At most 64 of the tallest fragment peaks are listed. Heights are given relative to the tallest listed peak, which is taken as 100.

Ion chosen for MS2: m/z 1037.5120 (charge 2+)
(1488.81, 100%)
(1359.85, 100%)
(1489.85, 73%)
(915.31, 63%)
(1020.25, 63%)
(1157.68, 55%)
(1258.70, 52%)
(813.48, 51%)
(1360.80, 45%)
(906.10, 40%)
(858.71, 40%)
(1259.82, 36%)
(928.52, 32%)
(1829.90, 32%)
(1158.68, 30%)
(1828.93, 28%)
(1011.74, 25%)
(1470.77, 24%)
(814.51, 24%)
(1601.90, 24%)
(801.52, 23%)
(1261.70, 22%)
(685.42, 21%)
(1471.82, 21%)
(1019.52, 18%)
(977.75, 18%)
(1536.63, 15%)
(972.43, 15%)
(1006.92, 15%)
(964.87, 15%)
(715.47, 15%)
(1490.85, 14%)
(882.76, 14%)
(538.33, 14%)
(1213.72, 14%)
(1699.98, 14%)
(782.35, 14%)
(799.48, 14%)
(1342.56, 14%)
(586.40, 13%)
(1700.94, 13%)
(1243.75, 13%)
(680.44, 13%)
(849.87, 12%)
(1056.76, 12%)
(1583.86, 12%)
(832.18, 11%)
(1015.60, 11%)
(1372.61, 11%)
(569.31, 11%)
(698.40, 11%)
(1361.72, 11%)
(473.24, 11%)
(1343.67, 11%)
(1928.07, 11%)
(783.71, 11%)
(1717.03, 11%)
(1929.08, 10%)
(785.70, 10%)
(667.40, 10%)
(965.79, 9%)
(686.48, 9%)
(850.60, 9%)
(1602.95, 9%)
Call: MNLNIETTTQDKFYEVK (99%)
Formula: C91H144N22O31S
Bond coverage: 13 of 16
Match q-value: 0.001
Source protein: Anti-sigma-B factor antagonist (rsbV, P66837)
Protein's organism: Staphylococcus aureus
Observed mass: 2073.009 Da
Stretches of unproven order: M1-L3, E15-V16
Explained peaks: 1488.81 (y12), 1359.85 (y11), 1489.85 (y12 M+1), 915.31 (y15 2+ or b15 2+), 1157.68 (y9), 1258.70 (y10), 813.48 (y6), 1360.80 (y11 M+1), 906.10 (y15-H2O 2+ or b15-H2O 2+), 858.71 (y14 2+), 1259.82 (y10 M+1), 928.52 (y7), 1158.68 (y9 M+1), 1828.93 (b15 or y15), 1470.77 (y12-H2O), 814.51 (y6 M+1), 1601.90 (y13), 801.52 (y13 2+), 1261.70 (b11), 685.42 (y5), 715.47 (b6), 538.33 (y4), 1699.98 (b14), 799.48 (b7-NH3), 586.40 (b5), 1700.94 (b14 M+1), 680.44 (y11 2+), 1056.76 (y8), 1583.86 (y13-H2O), 569.31 (b5-NH3), 698.40 (b6-NH3), 473.24 (b4), 1928.07 (b16), 1929.08 (b16 M+1), 667.40 (y5-H2O), 686.48 (y5 M+1), 850.60 (b14 2+), 1602.95 (y13 M+1)

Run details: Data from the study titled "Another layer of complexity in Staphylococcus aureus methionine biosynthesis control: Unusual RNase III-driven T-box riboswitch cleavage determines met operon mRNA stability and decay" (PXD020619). The sample was obtained from Staphylococcus aureus subsp. aureus str. Newman. Sample conditions: strain: Newman; material: cells; medium: chemically defined medium without methionine; treatment: methionine addition after methionine deprivation; dose: 10 mM methionine. The proteins were cleaved with trypsin. MS2 resolution: low (0.5 m/z tolerance).